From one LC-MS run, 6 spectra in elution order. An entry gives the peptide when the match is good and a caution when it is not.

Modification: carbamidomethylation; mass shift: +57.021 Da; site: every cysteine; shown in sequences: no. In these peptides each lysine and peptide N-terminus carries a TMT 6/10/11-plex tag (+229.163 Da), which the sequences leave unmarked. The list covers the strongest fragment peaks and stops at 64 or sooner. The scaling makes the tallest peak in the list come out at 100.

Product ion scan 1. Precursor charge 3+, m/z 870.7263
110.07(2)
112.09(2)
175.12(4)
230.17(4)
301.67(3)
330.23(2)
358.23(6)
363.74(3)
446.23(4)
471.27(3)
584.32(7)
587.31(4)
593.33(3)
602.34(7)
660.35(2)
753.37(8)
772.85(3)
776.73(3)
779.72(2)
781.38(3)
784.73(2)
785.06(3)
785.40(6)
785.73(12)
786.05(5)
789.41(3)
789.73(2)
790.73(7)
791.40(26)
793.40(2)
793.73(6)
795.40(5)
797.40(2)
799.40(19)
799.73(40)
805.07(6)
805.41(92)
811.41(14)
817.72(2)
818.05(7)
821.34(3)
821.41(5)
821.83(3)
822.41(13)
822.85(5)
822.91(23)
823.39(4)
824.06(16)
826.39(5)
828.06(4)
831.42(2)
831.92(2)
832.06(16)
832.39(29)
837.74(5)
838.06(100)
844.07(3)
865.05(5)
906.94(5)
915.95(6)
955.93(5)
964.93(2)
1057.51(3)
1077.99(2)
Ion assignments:
mz,ion
175.12,y1
446.23,y4
602.34,y5
301.67,y5^2
358.23,b1
584.32,b3
964.93,y16-H3PO4^2
1077.99,y18-H3PO4^2
955.93,b14-H3PO4^2
330.23,a1
838.06,precursor-H3PO4^3
865.05,precursor-NH3^3
112.09,R-NH3 immonium
230.17,tag ion
Peptide call: QPERPSS[+79.9663]RTSQYS[+79.9663]DRPSSR [10%] or QPERPS[+79.9663]SRTSQYS[+79.9663]DRPSSR [10%] or QPERPS[+79.9663]S[+79.9663]RTSQYSDRPSSR [10%] or QPERPSSRTS[+79.9663]QYS[+79.9663]DRPSSR [10%]

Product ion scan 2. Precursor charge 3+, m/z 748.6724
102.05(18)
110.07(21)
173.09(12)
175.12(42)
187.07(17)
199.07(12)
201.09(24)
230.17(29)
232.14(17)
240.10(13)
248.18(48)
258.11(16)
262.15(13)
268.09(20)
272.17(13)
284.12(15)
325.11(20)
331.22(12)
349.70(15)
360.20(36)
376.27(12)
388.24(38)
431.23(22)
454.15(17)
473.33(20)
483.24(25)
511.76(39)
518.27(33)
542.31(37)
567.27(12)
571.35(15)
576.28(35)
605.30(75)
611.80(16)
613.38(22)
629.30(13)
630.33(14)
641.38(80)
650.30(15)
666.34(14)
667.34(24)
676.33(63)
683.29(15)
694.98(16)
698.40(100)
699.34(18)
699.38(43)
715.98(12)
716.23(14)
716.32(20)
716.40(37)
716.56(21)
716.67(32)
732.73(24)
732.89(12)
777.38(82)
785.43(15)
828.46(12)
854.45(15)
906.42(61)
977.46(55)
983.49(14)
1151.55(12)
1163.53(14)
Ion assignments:
mz,ion
175.12,y1
232.14,y2
360.20,y4
431.23,y5
518.27,y6
605.30,y7
676.33,y8
777.38,y9
906.42,y10
977.46,y11
1163.53,y13
388.24,b2
542.31,b4
641.38,b5
698.40,b6
785.43,b7
854.45,b8-H3PO4
983.49,b9-H3PO4
613.38,a5
173.09,internal-TA
187.07,internal-EG
201.09,internal-EA
240.10,internal-GEA-H2O
258.11,internal-GEA
102.05,E immonium
230.17,tag ion
Peptide call: ASPGVGSS[+79.9663]EGEAETASSAGAGR [90%] or ASPGVGS[+79.9663]SEGEAETASSAGAGR [5%]
PTMs: phosphorylation on S8
Mass error: +2.1 ppm
Bonds covered: 16 of 21
Taxon: Danio rerio
Residues the ladder does not order: A1-S2, P3-G4, S8-E9, G10-E11, G19-A20

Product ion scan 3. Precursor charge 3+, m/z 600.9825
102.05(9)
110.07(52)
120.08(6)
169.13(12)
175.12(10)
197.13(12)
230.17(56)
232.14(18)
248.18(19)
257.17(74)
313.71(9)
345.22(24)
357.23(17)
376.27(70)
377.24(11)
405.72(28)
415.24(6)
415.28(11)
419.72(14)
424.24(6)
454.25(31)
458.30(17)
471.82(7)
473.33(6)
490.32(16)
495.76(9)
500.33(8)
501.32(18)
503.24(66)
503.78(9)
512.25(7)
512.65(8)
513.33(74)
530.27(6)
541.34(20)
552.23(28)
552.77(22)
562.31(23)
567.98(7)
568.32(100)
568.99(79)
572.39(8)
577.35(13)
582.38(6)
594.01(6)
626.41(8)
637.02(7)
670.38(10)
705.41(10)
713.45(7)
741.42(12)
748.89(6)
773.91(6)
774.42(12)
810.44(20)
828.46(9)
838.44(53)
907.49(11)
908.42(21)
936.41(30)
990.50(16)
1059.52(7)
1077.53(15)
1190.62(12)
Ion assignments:
mz,ion
376.27,y1
513.33,y2
257.17,y2^2
626.41,y3
313.71,y3^2
713.45,y4
357.23,y4^2
377.24,b1
490.32,b2
577.35,b3
705.41,b4
990.50,b7-H3PO4
1077.53,b8-H3PO4
1190.62,b9-H3PO4
568.32,precursor-H3PO4^3
110.07,H immonium
120.08,F immonium
230.17,tag ion
Peptide call: FLSQS[+79.9663]TDSLHK [75%] or FLSQST[+79.9663]DSLHK [20%]
Taxon: Danio rerio

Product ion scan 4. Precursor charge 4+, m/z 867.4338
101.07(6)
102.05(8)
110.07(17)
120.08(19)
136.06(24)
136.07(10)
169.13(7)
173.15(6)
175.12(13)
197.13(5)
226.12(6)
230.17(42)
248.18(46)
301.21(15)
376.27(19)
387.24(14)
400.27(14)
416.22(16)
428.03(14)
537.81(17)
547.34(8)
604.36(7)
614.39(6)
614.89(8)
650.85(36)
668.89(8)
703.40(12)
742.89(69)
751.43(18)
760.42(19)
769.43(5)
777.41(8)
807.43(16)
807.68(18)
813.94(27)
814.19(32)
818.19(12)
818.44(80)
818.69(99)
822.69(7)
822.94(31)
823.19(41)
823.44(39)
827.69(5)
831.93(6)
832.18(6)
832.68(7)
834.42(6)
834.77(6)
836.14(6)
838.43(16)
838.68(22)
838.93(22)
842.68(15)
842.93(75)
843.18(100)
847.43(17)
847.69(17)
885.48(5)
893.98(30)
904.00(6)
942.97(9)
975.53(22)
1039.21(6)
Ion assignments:
mz,ion
175.12,y1
416.22,y4
387.24,y5^2
537.81,y8^2
650.85,y10^2
742.89,y12^2
301.21,b1
400.27,b2
547.34,b3
604.36,b4
751.43,b5
668.89,b8^2
777.41,y13-H3PO4^2
703.40,b9-H3PO4^2
760.42,b10-H3PO4^2
942.97,b13-H3PO4^2
842.93,precursor-H3PO4^4
885.48,internal-PEATEK
102.05,E immonium
120.08,F immonium
230.17,tag ion
843.18,precursor-H3PO4^4 isotope
Peptide call: AVFGFPMKS[+79.9663]NPTS[+79.9663]PSPEATEKPGSR [90%]
PTMs: phosphorylation on S9 and phosphorylation on S13
Mass error: +1.4 ppm
Bonds covered: 12 of 24
Taxon: Danio rerio
Residues the ladder does not order: P6-K8, S9-S13, P14-S15, P16-E17, A18-E20, P22-S24

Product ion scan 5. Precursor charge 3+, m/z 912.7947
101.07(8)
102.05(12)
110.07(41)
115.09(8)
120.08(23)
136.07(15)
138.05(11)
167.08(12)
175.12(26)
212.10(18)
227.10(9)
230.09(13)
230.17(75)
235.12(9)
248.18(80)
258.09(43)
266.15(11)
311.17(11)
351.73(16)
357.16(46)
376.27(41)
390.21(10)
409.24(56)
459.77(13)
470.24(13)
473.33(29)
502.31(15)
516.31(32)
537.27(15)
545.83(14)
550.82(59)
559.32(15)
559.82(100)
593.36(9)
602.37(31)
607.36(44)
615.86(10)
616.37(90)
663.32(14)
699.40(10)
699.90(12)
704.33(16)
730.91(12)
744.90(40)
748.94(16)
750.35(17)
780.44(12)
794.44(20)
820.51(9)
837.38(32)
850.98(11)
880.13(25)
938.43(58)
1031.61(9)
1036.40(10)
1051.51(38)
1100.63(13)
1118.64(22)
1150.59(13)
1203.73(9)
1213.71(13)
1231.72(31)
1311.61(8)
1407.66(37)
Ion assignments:
mz,ion
175.12,y1
390.21,y3
537.27,y4
1036.40,y9
351.73,b2^2
409.24,b3^2
459.77,b4^2
1031.61,b5
516.31,b5^2
1118.64,b6
559.82,b6^2
1231.72,b7
616.37,b7^2
744.90,b9^2
794.44,b10^2
850.98,b11^2
663.32,y6-H3PO4
750.35,y7-H3PO4
837.38,y8-H3PO4
938.43,y9-H3PO4
1051.51,y10-H3PO4
1150.59,y11-H3PO4
1407.66,y13-H3PO4
704.33,y13-H3PO4^2
1100.63,b6-H2O
550.82,b6-H2O^2
1213.71,b7-H2O
607.36,b7-H2O^2
1203.73,a7
880.13,precursor-H3PO4^3
230.09,internal-PC-CO
258.09,internal-PC
357.16,internal-PCV
470.24,internal-LPCV
101.07,Q immonium
120.08,F immonium
230.17,tag ion
Peptide call: KDDTLSLPCVITSSGS[+79.9663]FSQR [95%]
PTMs: phosphorylation on S16
Mass error: +0.6 ppm
Bonds covered: 12 of 19
Taxon: Danio rerio
Residues the ladder does not order: K1-D2, P8-C9, T12-S16, S18-Q19

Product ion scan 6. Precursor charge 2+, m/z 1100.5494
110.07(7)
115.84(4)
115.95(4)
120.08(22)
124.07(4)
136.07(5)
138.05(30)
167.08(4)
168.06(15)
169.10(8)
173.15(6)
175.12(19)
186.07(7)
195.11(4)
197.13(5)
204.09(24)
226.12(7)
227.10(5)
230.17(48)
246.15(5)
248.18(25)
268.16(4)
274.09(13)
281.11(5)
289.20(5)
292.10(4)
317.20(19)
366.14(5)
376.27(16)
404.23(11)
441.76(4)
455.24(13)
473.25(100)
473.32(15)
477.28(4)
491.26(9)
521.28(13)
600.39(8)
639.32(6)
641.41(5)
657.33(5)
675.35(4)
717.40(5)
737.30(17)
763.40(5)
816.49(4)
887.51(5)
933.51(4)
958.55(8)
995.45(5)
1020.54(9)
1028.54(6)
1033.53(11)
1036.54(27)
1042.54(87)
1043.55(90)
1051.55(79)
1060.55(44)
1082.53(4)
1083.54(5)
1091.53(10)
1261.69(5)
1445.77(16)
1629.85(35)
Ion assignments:
mz,ion
175.12,y1
246.15,y2
521.28,y4
933.51,y8
1020.54,y9
1261.69,y12
1445.77,y14
1629.85,y16
317.20,b1
404.23,b2
473.25,b3-H3PO4
657.33,b5-H3PO4
737.30,b5-H2O
289.20,a1
1051.55,precursor-H3PO4^2
1091.53,precursor-H2O^2
120.08,F immonium
230.17,tag ion
Peptide call: SSS[+79.9663]PSPSGALSGLLEQFAR [95%]
PTMs: phosphorylation on S3
Mass error: +3.0 ppm
Bonds covered: 10 of 18
Taxon: Danio rerio
Residues the ladder does not order: P4-S5, P6-S7, G8-L10, G12-E15, Q16-F17

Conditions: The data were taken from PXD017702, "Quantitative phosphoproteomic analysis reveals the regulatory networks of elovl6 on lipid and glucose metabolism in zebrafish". organism=Danio rerio. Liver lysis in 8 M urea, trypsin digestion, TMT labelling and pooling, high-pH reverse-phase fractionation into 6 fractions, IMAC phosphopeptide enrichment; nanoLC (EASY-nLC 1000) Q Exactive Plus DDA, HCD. Proteins were subjected to digestion with trypsin. Instrument: Q Exactive Plus, HCD.